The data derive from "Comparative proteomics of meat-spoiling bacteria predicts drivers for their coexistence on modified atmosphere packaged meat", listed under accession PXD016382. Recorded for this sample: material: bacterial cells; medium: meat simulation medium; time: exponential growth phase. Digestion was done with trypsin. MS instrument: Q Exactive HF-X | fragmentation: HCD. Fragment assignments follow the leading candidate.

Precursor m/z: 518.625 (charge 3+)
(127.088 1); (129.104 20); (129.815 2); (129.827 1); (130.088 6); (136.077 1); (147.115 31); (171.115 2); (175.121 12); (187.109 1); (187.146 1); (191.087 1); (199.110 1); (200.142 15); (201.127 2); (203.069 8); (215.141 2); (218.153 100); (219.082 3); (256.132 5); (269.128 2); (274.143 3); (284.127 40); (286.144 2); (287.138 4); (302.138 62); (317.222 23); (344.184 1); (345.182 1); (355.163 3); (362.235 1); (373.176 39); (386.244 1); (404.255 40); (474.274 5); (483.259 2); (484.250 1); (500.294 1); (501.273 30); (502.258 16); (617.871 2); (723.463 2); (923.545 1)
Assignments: 147.115 y1; 723.463 y6; 362.235 y6(2+); 923.545 y8; 617.871 y11(2+); 219.082 b2; 129.104 y1-18; 130.088 y1-17; 256.132 b3-64; 191.087 a2
Candidate: M[+15.9949]ATPTIAEPHTLKK (0.90)
PTMs: oxidation on M1 | Formula: C68H116N18O21S | Calculated monoisotopic mass: 1552.8283 Da | Explained intensity: 15% | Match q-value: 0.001 | Stretches of unproven order: M1-A2, P4-I6, A7-E8, P9-K13